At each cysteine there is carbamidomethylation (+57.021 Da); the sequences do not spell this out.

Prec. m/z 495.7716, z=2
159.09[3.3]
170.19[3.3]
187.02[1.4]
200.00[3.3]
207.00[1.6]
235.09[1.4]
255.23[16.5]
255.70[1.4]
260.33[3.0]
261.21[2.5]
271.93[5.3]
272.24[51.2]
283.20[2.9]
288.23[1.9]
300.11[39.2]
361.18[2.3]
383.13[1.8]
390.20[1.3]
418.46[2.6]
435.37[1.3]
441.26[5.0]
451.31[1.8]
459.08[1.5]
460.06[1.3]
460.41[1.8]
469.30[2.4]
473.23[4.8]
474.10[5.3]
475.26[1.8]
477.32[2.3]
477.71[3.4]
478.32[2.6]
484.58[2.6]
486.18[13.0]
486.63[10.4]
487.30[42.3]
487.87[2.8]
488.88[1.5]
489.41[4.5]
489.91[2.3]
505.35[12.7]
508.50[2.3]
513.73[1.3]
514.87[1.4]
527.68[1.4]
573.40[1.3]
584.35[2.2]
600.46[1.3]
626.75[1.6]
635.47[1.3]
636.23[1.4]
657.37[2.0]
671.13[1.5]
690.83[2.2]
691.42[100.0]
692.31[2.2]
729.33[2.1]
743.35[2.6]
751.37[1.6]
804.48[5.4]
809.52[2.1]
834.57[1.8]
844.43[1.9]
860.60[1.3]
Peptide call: WLWSGTIK
Reliability: 99%
Other contenders: n/a
Modifications: none; Formula: C49H71N11O11; Calculated monoisotopic mass: 989.5335 Da; Precursor error: -4.8 ppm; Matched intensity: 58%; Protein match: NECAP PHear domain-containing protein (AB1Y20_017755, A0AB34JM47); Precursor neutral mass: 989.529 Da; Stretches of unproven order: I7-K8
Marked peaks: 691.42 -> y6, 272.24 -> a2, 300.11 -> b2, 486.18 -> b3, 505.35 -> y5, 486.63 -> prec-H2O²⁺, 804.48 -> y7, 260.33 -> y2, 418.46 -> y4, 361.18 -> y3, 692.31 -> y6 M+1

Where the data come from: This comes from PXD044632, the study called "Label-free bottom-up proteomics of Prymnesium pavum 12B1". Taxonomy: Prymnesium parvum. The sample: strain: 12B1; material: lyophilized cell pellet; extract: tryptic peptides (urea/SDS lysate). For digestion, trypsin was used. Acquisition: CID on Orbitrap Fusion. Fragment m/z values are accurate only to about 0.5.